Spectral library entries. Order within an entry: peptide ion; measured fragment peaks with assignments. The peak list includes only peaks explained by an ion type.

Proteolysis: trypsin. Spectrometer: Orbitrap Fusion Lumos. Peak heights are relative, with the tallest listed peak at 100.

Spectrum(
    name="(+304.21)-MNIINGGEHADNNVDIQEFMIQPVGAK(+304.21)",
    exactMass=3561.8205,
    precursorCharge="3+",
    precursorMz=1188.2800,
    x=[110.071,242.149,258.107,279.115,305.213,388.252,405.176,408.159,436.253,443.188,451.318,486.219,522.357,550.296,579.376,635.384,635.829,663.381,671.344,678.444,728.860,775.497,785.883,842.901,886.529,890.506,892.434,903.553,940.942,941.437,949.949,997.985,1004.550,1006.490,1016.636,1062.015,1070.519,1126.537,1133.590,1135.043,1147.681,1200.070,1208.575,1270.651,1274.097,1274.596,1330.642,1341.689,1423.790,1456.722,1664.930,1994.950],
    y=[3,2,1,2,5,2,4,1,8,1,19,2,8,9,38,6,10,14,7,8,9,100,8,19,20,9,15,13,4,14,45,5,4,17,9,5,14,8,14,18,7,7,14,6,5,10,2,3,3,3,2,2],
    ann=["H immonium","internal IQ","internal QE","internal FM","intact tag","y5²⁺","internal QEF","internal EFM","b1","internal DNNV","y1","internal DIQE","y2","b2","y3","a3","b9²⁺","b3","b10²⁺","y4","b11²⁺","y5","b12²⁺","b13²⁺","y6-NH3","b5","b14²⁺","y6","b15-H2O²⁺","b15-NH3²⁺","b15²⁺","b16-NH3²⁺","b7","b16²⁺","y7","b17-NH3²⁺","b17²⁺","b18-NH3²⁺","b8","b18²⁺","y8","b19-NH3²⁺","b19²⁺","b9","b20²⁺","b20²⁺ 13C","b21²⁺","b10","y10","b11","y12","b16-NH3"]
)
Estimated confidence: 99%